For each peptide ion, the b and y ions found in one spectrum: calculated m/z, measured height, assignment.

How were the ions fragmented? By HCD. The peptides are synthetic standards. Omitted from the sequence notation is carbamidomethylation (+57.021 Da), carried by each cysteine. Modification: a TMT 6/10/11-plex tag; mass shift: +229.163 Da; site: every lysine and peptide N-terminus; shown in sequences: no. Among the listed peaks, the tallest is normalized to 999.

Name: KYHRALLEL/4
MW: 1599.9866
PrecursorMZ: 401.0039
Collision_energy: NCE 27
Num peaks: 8
132.1019 140 y(1)
348.5553 30 b(4)^3
372.2344 40 b(5)^3
409.9290 270 b(6)^3
447.6237 430 b(7)^3
490.6379 999 b(8)^3
614.3900 30 b(6)^2
670.9320 20 b(7)^2

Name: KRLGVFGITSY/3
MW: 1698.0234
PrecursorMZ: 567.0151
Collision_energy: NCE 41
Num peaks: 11
182.0812 390 y(1)
269.1132 180 y(2)
372.2682 30 b(2)^2
457.3210 50 b(4)^2
506.8552 70 b(5)^2
580.3894 160 b(6)^2
608.9001 999 b(7)^2
665.4422 120 b(8)^2
715.9660 40 b(9)^2
759.4821 10 b(10)^2
1216.7931 60 b(7)

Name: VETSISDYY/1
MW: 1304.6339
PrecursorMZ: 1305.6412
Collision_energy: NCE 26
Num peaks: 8
329.2386 90 b(1)
458.2812 120 b(2)
559.3289 120 b(3)
646.3609 190 b(4)
759.4450 340 b(5)
846.4770 180 b(6)
961.5040 999 b(7)
1124.5673 460 b(8)

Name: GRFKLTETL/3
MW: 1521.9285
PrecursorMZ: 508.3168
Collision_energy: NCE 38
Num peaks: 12
132.1019 815 y(1)
222.1500 326 b(2)^2
233.1496 999 y(2)
295.6842 41 b(3)^2
443.2928 61 b(2)
474.3132 82 b(4)^2
530.8552 102 b(5)^2
581.3790 82 b(6)^2
590.3612 102 b(3)
645.9003 489 b(7)^2
696.4242 143 b(8)^2
1080.6503 41 y(7)

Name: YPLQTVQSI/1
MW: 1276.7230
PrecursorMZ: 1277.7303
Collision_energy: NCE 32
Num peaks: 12
347.1925 40 y(3)
393.2336 999 b(1)
490.2863 130 b(2)
603.3704 300 b(3)
675.3672 20 y(6)
731.4290 519 b(4)
788.4512 120 y(7)
832.4766 559 b(5)
885.5040 200 y(8)
931.5450 310 b(6)
1059.6036 280 b(7)
1146.6356 110 b(8)

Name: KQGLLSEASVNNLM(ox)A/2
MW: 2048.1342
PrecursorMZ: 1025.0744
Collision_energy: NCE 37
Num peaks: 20
237.0903 320 y(2)
350.1744 100 y(3)
587.4281 320 b(1)
607.8791 859 b(7)^2
643.3976 809 b(8)^2
686.9136 999 b(9)^2
715.4867 180 b(2)
736.4479 170 b(10)^2
772.5081 140 b(3)
793.4693 450 b(11)^2
850.4908 310 b(12)^2
885.5922 260 b(4)
907.0328 40 b(13)^2
998.6763 200 b(5)
1085.7083 100 b(6)
1214.7509 200 b(7)
1285.7880 150 b(8)
1372.8201 140 b(9)
1471.8884 30 b(10)
1585.9314 20 b(11)

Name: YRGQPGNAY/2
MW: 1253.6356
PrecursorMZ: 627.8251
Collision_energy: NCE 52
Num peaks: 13
182.0812 509 y(1)
253.1183 90 y(2)
367.7110 80 b(4)^2
393.2336 420 b(1)
416.2374 40 b(5)^2
444.7481 50 b(6)^2
501.7696 60 b(7)^2
521.2354 60 y(5)
549.3347 60 b(2)
606.3561 999 b(3)
734.4147 70 b(4)
888.4889 60 b(6)
1002.5319 40 b(7)

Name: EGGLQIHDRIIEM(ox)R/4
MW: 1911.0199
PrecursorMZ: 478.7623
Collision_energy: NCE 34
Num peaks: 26
175.1190 50 y(1)
322.1544 50 y(2)
359.2128 40 b(1)
362.5222 110 y(8)^3
400.2169 30 y(9)^3
412.5613 50 b(9)^3
416.2343 150 b(2)
417.2367 70 y(6)^2
450.2560 20 b(10)^3
451.1969 30 y(3)
473.2557 999 b(3)
474.7502 220 y(7)^2
482.7743 10 b(7)^2
487.9507 10 b(11)^3
530.9649 30 b(12)^3
540.2878 10 b(8)^2
543.2797 400 y(8)^2
564.2810 10 y(4)
586.3398 480 b(4)
599.8217 260 y(9)^2
618.3383 20 b(9)^2
663.8510 90 y(10)^2
674.8804 10 b(10)^2
714.3984 250 b(5)
777.4145 10 y(13)^2
827.4824 30 b(6)

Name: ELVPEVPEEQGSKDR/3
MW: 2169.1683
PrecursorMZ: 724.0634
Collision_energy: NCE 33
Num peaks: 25
175.1190 310 y(1)
359.2128 290 b(1)
396.2323 60 y(5)^2
460.2616 180 y(6)^2
472.2969 509 b(2)
524.7828 240 y(7)^2
571.3653 999 b(3)
637.8306 519 y(9)^2
687.3647 330 y(10)^2
751.8860 20 y(11)^2
791.4573 80 y(5)
797.4606 480 b(5)
800.4124 909 y(12)^2
849.9467 130 y(13)^2
896.5291 250 b(6)
906.4886 70 y(14)^2
919.5159 50 y(6)
998.5356 200 b(14)^2
1048.5585 40 y(7)
1122.6244 30 b(8)
1177.6011 30 y(8)
1251.6670 10 b(9)
1274.6538 300 y(9)
1373.7222 20 y(10)
1599.8176 100 y(12)

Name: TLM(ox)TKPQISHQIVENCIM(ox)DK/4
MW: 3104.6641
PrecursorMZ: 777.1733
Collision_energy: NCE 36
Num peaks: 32
319.6727 30 y(3)^2
331.2179 30 b(1)
376.2147 30 y(4)^2
376.2757 420 y(1)
444.3019 20 b(2)
456.2300 30 y(5)^2
491.3027 300 y(2)
525.3251 230 b(5)^2
537.9813 150 b(10)^3
580.6675 999 b(11)^3
618.3622 350 b(12)^3
637.8808 110 b(7)^2
638.3381 420 y(3)
651.3849 160 b(13)^3
692.3850 10 b(4)
694.4228 300 b(8)^2
732.4135 110 b(15)^3
737.9388 340 b(9)^2
751.4221 160 y(4)
785.7570 50 b(16)^3
806.4683 330 b(10)^2
870.4976 180 b(11)^2
911.4528 80 y(5)
927.0396 110 b(12)^2
976.5738 60 b(13)^2
1025.4957 110 y(6)
1041.0951 50 b(14)^2
1049.6429 20 b(5)
1098.1166 40 b(15)^2
1154.5383 120 y(7)
1253.6067 80 y(8)
1366.6908 30 y(9)

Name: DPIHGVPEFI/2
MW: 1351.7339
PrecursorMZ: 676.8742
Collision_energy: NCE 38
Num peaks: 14
132.1019 50 y(1)
279.1703 250 y(2)
345.1971 350 b(1)
375.2108 999 b(5)^2
408.2129 20 y(3)
424.7450 210 b(6)^2
442.2499 80 b(2)
473.2714 10 b(7)^2
505.2657 180 y(4)
537.7927 60 b(8)^2
555.3340 320 b(3)
692.3929 110 b(4)
749.4144 370 b(5)
848.4828 180 b(6)

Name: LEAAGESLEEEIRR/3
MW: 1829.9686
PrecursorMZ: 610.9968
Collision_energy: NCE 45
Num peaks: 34
166.1137 20 y(2)^2
175.1190 999 y(1)
222.6557 180 y(3)^2
287.1770 80 y(4)^2
331.2201 40 y(2)
343.2543 340 b(1)
351.6983 110 y(5)^2
416.2196 30 y(6)^2
444.3041 210 y(3)
472.2969 739 b(2)
472.7616 40 y(7)^2
516.2776 70 y(8)^2
543.3340 829 b(3)
573.3467 50 y(4)
580.7990 10 y(9)^2
609.3097 30 y(10)^2
614.3711 519 b(4)
644.8282 20 y(11)^2
671.3926 639 b(5)
680.3468 50 y(12)^2
702.3893 60 y(5)
744.8681 30 y(13)^2
800.4351 430 b(6)
828.9357 20 b(13)^2
831.4319 50 y(6)
887.4672 220 b(7)
944.5160 20 y(7)
1000.5513 20 b(8)
1031.5480 30 y(8)
1129.5939 20 b(9)
1217.6121 20 y(10)
1258.6365 10 b(10)
1288.6492 20 y(11)
1359.6863 10 y(12)